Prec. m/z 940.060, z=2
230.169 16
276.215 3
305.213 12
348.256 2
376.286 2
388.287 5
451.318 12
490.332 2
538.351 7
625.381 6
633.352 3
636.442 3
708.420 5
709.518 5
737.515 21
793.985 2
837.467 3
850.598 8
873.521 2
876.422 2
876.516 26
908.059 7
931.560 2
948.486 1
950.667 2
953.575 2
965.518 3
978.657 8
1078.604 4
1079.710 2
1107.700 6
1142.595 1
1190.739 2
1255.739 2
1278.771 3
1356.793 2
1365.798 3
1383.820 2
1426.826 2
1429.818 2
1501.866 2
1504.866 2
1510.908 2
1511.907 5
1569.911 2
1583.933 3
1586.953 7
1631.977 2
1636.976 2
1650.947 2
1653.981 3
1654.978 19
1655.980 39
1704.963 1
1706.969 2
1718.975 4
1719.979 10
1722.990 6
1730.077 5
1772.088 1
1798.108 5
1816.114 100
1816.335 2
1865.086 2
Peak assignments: y1 = 451.32, y2 = 538.35, y3 = 625.38, y7 = 1142.60, b1 = 737.52, b2 = 850.60, b3 = 978.66, b4 = 1107.70, y4-64 = 708.42, y5-64 = 837.47, y6-64 = 965.52, y7-64 = 1078.60, b5-64 = 1190.74, a1 = 709.52, a3 = 950.67, a4 = 1079.71, p-64^2 = 908.06, tag ion = 305.21
Potential peptides:
1) [TMTpro]-K[TMTpro]LQEM[Oxidation]SSK[TMTpro] (99%)
Elemental formula: C63[13C]21H146N14[15N]6O24S
Theoretical neutral mass: 1878.1066 Da
Explained intensity: 27%
Bonds covered: 7 of 7
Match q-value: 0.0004
Observed mass: 1878.105 Da
Stretches of unproven order: none

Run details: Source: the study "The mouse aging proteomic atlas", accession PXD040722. Sample origin: Mus musculus. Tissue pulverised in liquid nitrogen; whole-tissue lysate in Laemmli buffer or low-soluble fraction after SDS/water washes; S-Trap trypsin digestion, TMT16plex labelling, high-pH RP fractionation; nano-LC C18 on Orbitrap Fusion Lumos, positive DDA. The proteins had been digested by trypsin. MS/MS acquired on Orbitrap Fusion Lumos.